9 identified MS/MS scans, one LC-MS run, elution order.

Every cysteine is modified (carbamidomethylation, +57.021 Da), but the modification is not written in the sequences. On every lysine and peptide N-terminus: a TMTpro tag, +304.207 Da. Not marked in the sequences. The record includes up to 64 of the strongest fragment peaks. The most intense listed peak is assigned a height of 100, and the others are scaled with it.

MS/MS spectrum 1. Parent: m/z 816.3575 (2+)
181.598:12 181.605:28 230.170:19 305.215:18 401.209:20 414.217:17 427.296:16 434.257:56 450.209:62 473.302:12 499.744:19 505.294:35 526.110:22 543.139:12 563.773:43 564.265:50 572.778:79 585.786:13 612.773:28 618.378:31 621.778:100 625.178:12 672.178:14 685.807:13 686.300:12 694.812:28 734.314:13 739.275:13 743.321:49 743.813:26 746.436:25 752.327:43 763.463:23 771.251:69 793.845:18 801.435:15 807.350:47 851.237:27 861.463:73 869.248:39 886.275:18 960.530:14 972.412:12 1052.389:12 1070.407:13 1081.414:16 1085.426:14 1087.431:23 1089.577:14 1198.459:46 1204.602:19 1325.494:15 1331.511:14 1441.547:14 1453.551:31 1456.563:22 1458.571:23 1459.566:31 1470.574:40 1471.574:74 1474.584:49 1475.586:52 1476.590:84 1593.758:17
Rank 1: EALQDVEDENQ plus a calcium ion in place of two protons (+37.947 Da), site not determined
ID confidence: 90%
Organism: Mus musculus
Observed mass: 1630.700 Da
Explained peaks: 861.463 is b5, 771.251 is y6, 434.257 is b1, 807.350 is precursor-H2O++, 1198.459 is y10, 869.248 is y7-NH3, 505.294 is b2, 618.378 is b3, 746.436 is b4, 526.110 is y4-NH3, 1204.602 is b8, 886.275 is y7, 305.215 is intact tag, 672.178 is y5, 1089.577 is b7, 960.530 is b6, 543.139 is y4

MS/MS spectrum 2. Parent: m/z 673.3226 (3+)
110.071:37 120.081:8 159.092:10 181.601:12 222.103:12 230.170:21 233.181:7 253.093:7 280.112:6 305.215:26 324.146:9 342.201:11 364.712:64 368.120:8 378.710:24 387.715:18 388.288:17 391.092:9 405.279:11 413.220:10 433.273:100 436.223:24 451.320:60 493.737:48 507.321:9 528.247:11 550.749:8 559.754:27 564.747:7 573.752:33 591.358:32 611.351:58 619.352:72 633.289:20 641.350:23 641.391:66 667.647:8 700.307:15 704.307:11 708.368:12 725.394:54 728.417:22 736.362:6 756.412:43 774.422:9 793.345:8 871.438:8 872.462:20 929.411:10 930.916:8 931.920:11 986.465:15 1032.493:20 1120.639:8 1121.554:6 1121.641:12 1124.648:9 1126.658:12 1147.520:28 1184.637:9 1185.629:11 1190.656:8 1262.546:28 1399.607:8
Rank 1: QWHN[Deamidated]DCFNCK
ID confidence: 99%
PTMs: deamidation on N4
Bonds covered: 9 of 9
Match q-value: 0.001
Organism: Mus musculus
Observed mass: 2016.946 Da
Explained peaks: 433.273 is b1, 619.352 is b2, 451.320 is y1, 611.351 is y2, 725.394 is y3, 493.737 is b5++, 756.412 is b3, 110.071 is Imm-H, 573.752 is b6++, 591.358 is a2, 1262.546 is y7, 1147.520 is y6, 305.215 is intact tag, 378.710 is b3++, 436.223 is b4++, 728.417 is a3, 872.462 is y4, 1032.493 is y5, 986.465 is b5, 700.307 is y8++, 708.368 is y3-NH3, 704.307 is b8++, 405.279 is a1, 159.092 is Imm-W, 391.092 is int N[Deamidated]DC, 324.146 is int WH, 871.438 is b4, 793.345 is y9++, 368.120 is int HN[Deamidated]D, 120.081 is Imm-F, 667.647 is precursor-NH3+++, 1399.607 is y8, 564.747 is b6-H2O++, 253.093 is int HN[Deamidated]

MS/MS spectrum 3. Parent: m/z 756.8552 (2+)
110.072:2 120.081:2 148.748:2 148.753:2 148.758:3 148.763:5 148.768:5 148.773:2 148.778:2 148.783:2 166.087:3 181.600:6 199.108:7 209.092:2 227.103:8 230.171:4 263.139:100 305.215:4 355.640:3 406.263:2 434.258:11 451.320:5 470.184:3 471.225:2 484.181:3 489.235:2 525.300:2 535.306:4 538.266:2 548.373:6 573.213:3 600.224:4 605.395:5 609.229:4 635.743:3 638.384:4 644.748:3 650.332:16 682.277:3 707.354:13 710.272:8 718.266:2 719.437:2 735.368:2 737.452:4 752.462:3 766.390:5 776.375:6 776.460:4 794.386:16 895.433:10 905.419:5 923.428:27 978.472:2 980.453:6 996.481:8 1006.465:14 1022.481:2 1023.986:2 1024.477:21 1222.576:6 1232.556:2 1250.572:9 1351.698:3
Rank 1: ETDGSETPEPF
ID confidence: 99%
PTMs: only the fixed ones
Bonds covered: 9 of 10
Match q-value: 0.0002
Organism: Mus musculus
Observed mass: 1511.696 Da
Termini: one end was not made by the enzyme
Explained peaks: 263.139 is y2, 923.428 is b6, 1024.477 is b7, 794.386 is b5, 650.332 is b3, 1006.465 is b7-H2O, 707.354 is b4, 434.258 is b1, 895.433 is a6, 1250.572 is b9, 996.481 is a7, 227.103 is int PE, 199.108 is int TP, 1222.576 is a9, 776.375 is b5-H2O, 766.390 is a5, 905.419 is b6-H2O, 305.215 is intact tag, 535.306 is b2, 166.087 is y1, 406.263 is a1, 209.092 is int PE-H2O, 489.235 is y4, 120.081 is Imm-F, 1232.556 is b9-H2O, 471.225 is y4-H2O

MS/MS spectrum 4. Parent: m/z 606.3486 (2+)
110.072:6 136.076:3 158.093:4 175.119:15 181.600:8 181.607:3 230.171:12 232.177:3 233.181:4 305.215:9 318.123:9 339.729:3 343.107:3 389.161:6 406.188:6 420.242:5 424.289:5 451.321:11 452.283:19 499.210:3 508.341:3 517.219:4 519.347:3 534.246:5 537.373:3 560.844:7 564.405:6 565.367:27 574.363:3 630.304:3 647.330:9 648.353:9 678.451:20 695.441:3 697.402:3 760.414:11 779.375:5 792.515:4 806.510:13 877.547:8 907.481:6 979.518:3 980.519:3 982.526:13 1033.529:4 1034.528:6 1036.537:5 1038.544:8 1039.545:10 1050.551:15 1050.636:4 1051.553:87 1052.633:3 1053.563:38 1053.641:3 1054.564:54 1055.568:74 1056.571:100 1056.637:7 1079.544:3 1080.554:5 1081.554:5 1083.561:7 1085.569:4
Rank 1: FIIQACR
ID confidence: 99%
PTMs: only the fixed ones
Bonds covered: 6 of 6
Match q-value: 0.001
Observed mass: 1210.683 Da
Termini: one end was not made by the enzyme
Explained peaks: 565.367 is b2, 678.451 is b3, 452.283 is b1, 175.119 is y1, 806.510 is b4, 760.414 is y6, 318.123 is y2-NH3, 647.330 is y5, 305.215 is intact tag, 877.547 is b5, 389.161 is y3-NH3, 406.188 is y3, 424.289 is a1, 534.246 is y4, 158.093 is y1-NH3, 517.219 is y4-NH3, 630.304 is y5-NH3, 537.373 is a2

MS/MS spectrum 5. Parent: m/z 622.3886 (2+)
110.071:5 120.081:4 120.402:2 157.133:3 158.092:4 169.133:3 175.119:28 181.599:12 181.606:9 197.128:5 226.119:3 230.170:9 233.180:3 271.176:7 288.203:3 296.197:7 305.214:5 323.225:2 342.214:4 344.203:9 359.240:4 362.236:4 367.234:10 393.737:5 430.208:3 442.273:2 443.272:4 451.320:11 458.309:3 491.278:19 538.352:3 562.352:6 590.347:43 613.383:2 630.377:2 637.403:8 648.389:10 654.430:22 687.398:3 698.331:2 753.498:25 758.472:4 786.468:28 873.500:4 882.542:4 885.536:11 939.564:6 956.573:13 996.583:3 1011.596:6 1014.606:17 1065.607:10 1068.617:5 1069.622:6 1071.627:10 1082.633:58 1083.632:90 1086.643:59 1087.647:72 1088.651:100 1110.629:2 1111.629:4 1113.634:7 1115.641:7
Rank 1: GEVPVVAIR
ID confidence: 99%
PTMs: only the fixed ones
Bonds covered: 8 of 8
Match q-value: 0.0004
Organism: Mus musculus
Observed mass: 1242.763 Da
Termini: one end was not made by the enzyme
Explained peaks: 590.347 is b3, 786.468 is b5, 175.119 is y1, 753.498 is y7, 654.430 is y6, 491.278 is b2, 956.573 is b7, 885.536 is b6, 367.234 is int PVVA, 637.403 is y6-NH3, 271.176 is y2-NH3, 296.197 is int VPV, 562.352 is a3, 305.214 is intact tag, 882.542 is y8, 758.472 is a5, 359.240 is y3, 362.236 is b1, 158.092 is y1-NH3, 342.214 is y3-NH3, 458.309 is y4, 288.203 is y2, 687.398 is b4, 613.383 is precursor-H2O++

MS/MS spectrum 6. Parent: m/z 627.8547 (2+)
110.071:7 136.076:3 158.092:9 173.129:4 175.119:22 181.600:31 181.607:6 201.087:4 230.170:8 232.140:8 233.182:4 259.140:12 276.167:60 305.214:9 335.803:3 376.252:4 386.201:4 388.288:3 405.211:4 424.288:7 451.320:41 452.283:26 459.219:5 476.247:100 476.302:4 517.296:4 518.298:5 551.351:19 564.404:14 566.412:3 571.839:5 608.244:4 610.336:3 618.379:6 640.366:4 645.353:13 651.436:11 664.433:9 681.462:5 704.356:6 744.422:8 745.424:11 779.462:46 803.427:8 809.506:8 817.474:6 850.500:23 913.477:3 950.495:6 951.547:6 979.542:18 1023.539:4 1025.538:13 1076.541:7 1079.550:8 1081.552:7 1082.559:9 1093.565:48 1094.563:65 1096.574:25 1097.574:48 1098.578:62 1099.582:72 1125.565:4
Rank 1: FVLDAETR
ID confidence: 99%
PTMs: only the fixed ones
Bonds covered: 7 of 7
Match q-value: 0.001
Organism: Mus musculus
Observed mass: 1253.695 Da
Termini: one end was not made by the enzyme
Explained peaks: 476.247 is y4, 276.167 is y2, 779.462 is b4, 452.283 is b1, 850.500 is b5, 175.119 is y1, 551.351 is b2, 979.542 is b6, 259.140 is y2-NH3, 305.214 is intact tag, 664.433 is b3, 158.092 is y1-NH3, 803.427 is y7, 424.288 is a1, 704.356 is y6, 951.547 is a6, 459.219 is y4-NH3, 405.211 is y3

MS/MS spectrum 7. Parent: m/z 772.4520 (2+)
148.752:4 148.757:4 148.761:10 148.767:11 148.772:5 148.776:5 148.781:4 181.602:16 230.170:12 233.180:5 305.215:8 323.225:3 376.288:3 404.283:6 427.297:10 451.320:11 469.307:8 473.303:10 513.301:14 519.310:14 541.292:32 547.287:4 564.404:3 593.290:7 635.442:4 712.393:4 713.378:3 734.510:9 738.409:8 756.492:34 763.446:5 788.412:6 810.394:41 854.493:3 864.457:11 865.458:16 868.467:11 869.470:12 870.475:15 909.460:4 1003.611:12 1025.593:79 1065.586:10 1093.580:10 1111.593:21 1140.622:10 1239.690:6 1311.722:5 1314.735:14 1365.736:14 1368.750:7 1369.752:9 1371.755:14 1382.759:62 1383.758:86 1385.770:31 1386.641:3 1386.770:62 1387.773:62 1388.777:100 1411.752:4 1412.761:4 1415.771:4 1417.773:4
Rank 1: VDGPDVALK and a sodium ion in place of a proton (+21.982 Da), position not fixed by the fragments
ID confidence: 90%
Organism: Mus musculus
Observed mass: 1542.889 Da
Explained peaks: 810.394 is b5, 541.292 is b2, 513.301 is a2, 1003.611 is y7, 451.320 is y1, 1065.586 is a8, 1140.622 is y8, 1093.580 is b8, 734.510 is y4, 305.215 is intact tag, 404.283 is b1, 763.446 is precursor-H2O++, 909.460 is b6, 635.442 is y3, 376.288 is a1, 564.404 is y2

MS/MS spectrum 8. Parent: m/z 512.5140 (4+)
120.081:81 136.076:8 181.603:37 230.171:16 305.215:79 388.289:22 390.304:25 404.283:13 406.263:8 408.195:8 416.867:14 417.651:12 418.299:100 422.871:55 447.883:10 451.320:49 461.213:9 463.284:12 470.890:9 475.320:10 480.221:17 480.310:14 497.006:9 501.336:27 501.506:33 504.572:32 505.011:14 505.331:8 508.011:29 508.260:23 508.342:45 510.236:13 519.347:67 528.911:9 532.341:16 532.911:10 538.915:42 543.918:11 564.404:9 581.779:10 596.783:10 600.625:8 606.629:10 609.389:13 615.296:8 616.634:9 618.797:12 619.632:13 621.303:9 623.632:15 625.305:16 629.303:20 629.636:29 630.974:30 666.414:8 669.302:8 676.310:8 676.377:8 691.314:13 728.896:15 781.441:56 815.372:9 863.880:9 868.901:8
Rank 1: LTFDSSFSPNTGK with a calcium ion in place of two protons (+37.947 Da) (unlocalised)
ID confidence: 90%
Organism: Mus musculus
Observed mass: 2046.027 Da
Explained peaks: 418.299 is b1, 120.081 is Imm-F, 305.215 is intact tag, 519.347 is b2, 451.320 is y1, 508.342 is y2, 508.011 is precursor-H2O++++, 501.336 is b2-H2O, 390.304 is a1, 508.260 is precursor-NH3++++, 691.314 is y10++, 609.389 is y3, 815.372 is y12++, 666.414 is b3

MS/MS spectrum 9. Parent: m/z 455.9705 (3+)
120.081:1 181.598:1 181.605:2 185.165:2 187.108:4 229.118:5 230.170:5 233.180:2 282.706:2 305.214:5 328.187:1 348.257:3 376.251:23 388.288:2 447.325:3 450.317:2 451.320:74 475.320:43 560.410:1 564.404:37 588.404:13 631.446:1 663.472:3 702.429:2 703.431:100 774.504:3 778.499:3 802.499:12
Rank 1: AVLDVLK
ID confidence: 99%
PTMs: only the fixed ones
Bonds covered: 6 of 6
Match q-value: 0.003
Observed mass: 1364.890 Da
Termini: one end was not made by the enzyme
Explained peaks: 703.431 is b4, 451.320 is y1, 475.320 is b2, 564.404 is y2, 376.251 is b1, 588.404 is b3, 802.499 is b5, 229.118 is int LD, 305.214 is intact tag, 348.257 is a1, 447.325 is a2, 663.472 is y3, 774.504 is a5, 778.499 is y4, 282.706 is y2++, 560.410 is a3, 328.187 is int VLD

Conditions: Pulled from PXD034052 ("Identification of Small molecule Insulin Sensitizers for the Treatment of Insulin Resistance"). The sample derives from Mus musculus. Sample details: multiplex: pooled TMTpro-16plex channels of mixed experimental conditions. The peptides result from digestion with trypsin. Peptides were fragmented with HCD and the spectra were recorded on Orbitrap Eclipse.